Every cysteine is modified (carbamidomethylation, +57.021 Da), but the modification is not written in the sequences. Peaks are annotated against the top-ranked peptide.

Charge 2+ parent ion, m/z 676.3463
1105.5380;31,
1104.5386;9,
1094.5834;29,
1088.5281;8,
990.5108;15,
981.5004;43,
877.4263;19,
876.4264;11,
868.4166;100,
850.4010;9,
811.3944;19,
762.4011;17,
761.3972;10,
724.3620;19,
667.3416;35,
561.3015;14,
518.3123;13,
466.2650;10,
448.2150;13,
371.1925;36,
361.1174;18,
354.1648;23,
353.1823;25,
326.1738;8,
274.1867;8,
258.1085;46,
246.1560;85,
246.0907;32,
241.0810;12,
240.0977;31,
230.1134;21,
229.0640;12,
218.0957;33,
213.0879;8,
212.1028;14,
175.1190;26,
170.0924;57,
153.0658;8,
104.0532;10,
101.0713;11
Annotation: 175.1190 [y1 +R], 246.1560 [y2 +A], 448.2150 [y4 +SD], 561.3015 [y5 +L], 724.3620 [y6 +Y], 811.3944 [y7 +S], 868.4166 [y8 +G], 981.5004 [y9 +L], 1094.5834 [y10 +L], 258.1085 [b2 +QE], 371.1925 [b3 +L], 850.4010 [y8-H2O], 240.0977 [b2-H2O], 241.0810 [b2-NH3], 353.1823 [b3-H2O], 354.1648 [b3-NH3], 466.2650 [b4-H2O], 1088.5281 [b10-H2O], 101.0713 [a1], 230.1134 [a2], 667.3416 [precursor-H2O^2]
Candidates, best first:
#1 QELLGSYLSDAR (prob. 99%)
Mods: none; Molecular formula: C58H94N16O21; Matched intensity: 65%; Backbone bonds with an ion: 9 of 11; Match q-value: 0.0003; Protein: Uncharacterized protein (CHLRE_03g193550v5, A8IWI1); Neutral mass: 1350.678 Da; Residues whose order the peaks leave open: Q1-E2, S9-D10
Likely also present: NMDLDQDMLVR, 2+, precursor 675.31. Ions: 246.0907 [b2], 274.1867 [y2], 361.1174 [b3], 518.3123 [y4], 761.3972 [y6], 876.4264 [y7], 1104.5386 [y9]

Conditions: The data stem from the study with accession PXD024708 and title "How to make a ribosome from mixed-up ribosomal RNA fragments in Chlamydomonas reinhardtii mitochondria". Biological source: Chlamydomonas reinhardtii. For digestion, trypsin was used. Source instrument: Q Exactive.